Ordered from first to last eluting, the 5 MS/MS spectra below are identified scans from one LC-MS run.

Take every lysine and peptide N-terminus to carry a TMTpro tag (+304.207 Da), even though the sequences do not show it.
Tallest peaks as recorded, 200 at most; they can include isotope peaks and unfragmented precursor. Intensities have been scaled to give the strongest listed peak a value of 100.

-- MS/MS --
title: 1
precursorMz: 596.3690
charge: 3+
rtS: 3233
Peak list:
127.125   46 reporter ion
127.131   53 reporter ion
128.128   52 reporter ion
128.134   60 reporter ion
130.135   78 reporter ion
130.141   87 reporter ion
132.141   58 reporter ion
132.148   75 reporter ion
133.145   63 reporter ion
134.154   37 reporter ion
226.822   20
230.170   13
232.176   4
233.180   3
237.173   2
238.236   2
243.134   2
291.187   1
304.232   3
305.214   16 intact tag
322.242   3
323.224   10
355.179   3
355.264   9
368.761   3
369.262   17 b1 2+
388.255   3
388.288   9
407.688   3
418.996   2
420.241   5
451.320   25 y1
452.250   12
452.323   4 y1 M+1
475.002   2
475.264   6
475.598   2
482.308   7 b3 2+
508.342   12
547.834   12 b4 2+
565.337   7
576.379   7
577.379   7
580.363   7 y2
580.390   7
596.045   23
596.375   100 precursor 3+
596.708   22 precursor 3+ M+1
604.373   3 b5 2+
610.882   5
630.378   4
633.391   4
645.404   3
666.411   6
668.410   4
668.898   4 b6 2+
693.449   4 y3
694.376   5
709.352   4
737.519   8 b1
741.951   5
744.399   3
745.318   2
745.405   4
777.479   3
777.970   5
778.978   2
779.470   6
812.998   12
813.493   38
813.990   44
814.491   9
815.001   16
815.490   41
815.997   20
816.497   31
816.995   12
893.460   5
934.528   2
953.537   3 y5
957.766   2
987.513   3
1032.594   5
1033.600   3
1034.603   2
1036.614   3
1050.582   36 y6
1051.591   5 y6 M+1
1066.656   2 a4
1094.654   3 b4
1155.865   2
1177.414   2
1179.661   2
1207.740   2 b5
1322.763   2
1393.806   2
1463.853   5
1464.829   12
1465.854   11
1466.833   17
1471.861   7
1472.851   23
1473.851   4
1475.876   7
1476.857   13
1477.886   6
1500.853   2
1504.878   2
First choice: KPEMIEK
Reliability: 99%
Modified residues: only the fixed ones; Bonds covered: 6 of 6; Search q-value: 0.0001; Neutral mass: 1786.085 Da

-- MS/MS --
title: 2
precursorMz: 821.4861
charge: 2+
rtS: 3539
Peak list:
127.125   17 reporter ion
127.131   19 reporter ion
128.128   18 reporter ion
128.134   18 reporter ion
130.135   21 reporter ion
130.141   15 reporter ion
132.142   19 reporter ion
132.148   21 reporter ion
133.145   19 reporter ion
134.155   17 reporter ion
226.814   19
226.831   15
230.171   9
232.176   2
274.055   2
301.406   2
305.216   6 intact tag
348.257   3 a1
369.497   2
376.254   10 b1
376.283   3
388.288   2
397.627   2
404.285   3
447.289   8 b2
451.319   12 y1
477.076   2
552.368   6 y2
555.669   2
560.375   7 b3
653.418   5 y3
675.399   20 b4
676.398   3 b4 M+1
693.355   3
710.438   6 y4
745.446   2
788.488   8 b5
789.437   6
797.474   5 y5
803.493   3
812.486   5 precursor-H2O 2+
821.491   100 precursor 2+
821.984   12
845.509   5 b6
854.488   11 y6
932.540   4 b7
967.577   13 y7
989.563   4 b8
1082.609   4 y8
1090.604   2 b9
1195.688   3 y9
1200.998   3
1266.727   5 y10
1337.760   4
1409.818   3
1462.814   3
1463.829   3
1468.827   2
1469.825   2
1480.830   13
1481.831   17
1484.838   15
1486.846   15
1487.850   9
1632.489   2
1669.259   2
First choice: AALDLGSGTTK
Reliability: 99%
Modified residues: only the fixed ones; Bonds covered: 10 of 10; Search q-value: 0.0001; Neutral mass: 1640.958 Da

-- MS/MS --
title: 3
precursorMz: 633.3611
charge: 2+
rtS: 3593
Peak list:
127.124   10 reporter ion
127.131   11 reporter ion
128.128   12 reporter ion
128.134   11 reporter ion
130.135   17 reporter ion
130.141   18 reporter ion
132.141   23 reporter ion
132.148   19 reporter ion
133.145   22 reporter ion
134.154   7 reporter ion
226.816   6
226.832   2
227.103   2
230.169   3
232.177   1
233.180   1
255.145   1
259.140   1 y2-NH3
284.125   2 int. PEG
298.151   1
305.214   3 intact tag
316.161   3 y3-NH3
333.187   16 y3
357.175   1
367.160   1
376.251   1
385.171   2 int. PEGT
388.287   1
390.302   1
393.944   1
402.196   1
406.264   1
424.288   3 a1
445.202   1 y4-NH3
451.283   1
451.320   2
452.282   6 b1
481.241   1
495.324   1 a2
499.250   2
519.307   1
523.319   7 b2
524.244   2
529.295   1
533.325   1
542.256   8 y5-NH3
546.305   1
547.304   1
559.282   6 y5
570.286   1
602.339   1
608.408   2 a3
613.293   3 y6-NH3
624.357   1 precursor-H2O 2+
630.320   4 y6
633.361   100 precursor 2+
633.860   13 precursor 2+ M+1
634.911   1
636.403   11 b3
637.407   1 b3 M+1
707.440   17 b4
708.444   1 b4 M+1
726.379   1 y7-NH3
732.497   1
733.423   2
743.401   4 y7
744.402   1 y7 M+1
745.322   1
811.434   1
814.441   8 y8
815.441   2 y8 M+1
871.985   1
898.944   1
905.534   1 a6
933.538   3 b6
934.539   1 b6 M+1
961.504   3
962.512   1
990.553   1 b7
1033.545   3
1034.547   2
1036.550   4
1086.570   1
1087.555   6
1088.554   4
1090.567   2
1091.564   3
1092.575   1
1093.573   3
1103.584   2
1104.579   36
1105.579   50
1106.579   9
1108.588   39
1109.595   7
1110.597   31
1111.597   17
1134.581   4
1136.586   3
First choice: FALAPEGTR
Reliability: 99%
Modified residues: only the fixed ones; Bonds covered: 6 of 8; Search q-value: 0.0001; Neutral mass: 1264.708 Da

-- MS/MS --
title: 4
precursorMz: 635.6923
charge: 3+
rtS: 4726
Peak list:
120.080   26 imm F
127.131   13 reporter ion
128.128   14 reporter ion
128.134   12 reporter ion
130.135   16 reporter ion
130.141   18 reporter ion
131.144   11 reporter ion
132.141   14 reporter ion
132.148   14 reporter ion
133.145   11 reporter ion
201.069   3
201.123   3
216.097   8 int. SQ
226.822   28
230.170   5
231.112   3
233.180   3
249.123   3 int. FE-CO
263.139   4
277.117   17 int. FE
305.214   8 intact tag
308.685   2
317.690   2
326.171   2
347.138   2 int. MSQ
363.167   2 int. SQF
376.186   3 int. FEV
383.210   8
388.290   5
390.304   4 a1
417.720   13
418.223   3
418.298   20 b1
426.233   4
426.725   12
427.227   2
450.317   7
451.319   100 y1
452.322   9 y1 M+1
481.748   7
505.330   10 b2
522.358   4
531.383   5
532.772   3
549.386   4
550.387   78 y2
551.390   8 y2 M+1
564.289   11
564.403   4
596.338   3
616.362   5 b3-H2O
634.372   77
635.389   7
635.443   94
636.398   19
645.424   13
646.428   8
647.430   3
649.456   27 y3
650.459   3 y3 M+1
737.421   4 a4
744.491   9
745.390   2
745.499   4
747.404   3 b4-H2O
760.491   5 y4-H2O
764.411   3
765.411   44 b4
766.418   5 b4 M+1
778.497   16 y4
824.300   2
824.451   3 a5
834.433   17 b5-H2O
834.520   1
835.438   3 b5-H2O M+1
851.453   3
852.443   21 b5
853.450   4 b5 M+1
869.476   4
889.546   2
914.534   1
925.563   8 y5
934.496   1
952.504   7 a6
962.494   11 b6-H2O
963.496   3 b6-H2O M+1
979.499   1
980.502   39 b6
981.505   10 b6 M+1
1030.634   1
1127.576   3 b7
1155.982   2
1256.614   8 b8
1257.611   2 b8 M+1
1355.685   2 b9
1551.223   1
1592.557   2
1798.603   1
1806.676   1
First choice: LSEMSQFEVVK
Reliability: 99%
Modified residues: only the fixed ones; Bonds covered: 9 of 10; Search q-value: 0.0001; Neutral mass: 1904.055 Da

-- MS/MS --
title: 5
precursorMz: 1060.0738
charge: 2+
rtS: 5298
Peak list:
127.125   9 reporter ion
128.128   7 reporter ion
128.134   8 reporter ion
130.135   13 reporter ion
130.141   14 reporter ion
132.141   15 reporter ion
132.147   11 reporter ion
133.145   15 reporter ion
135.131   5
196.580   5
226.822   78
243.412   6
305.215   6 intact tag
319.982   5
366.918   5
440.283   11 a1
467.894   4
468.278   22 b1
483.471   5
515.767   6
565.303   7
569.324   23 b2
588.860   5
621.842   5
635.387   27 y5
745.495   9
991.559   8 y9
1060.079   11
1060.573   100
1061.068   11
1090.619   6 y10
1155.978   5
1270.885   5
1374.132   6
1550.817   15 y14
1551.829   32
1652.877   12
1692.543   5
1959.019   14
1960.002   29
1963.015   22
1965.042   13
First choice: YTPEYAVLAGDYLLAR
Reliability: 90%
Modified residues: only the fixed ones; Bonds covered: 5 of 15; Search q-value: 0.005; Neutral mass: 2118.133 Da

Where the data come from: The material is from Bdellovibrio bacteriovorus HD100. Sample details: strain: HD100 and K-12 MG1655; material: cell pellet; genotype: wild type; medium: Ca/HEPES buffer. Protease used: trypsin. The peptides were measured on Orbitrap Fusion Lumos.